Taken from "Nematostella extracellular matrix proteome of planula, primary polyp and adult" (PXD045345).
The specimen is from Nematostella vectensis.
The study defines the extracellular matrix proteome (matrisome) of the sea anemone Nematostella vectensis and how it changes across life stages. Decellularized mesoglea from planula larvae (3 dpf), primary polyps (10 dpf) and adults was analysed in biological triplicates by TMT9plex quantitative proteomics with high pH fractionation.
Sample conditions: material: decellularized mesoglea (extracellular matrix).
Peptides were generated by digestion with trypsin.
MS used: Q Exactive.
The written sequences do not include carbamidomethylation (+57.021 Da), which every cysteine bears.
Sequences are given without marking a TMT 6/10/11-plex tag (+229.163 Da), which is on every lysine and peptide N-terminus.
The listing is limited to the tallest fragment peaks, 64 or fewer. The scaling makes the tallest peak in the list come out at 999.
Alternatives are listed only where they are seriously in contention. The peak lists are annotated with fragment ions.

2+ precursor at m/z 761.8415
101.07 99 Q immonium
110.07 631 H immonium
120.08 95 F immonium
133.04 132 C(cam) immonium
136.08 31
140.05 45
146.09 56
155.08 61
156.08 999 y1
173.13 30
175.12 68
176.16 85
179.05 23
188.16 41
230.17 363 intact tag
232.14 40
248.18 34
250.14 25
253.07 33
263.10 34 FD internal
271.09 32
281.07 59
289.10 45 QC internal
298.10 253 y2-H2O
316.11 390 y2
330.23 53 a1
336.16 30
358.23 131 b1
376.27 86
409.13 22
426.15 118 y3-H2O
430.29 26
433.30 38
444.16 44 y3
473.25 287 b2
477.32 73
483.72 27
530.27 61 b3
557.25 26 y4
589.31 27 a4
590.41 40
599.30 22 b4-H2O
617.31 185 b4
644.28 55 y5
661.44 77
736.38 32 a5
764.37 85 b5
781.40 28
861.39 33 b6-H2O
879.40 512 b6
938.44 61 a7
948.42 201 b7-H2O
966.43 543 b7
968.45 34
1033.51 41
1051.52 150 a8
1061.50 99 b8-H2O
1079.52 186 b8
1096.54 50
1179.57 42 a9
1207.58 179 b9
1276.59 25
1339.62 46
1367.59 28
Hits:
1. QDGSFDSIQCH	firm, 99%
Chemical formula: C60[13C]4H96N17[15N]O23S
Calculated monoisotopic mass: 1521.6721 Da
Matched intensity: 82%
Bond coverage: 10 of 10
Source protein: Thyroglobulin type-1 domain-containing protein (NEMVEDRAFT_v1g107376, A7S7B7)
Observed mass: 1521.668 Da
Cleavage: one end was not made by the enzyme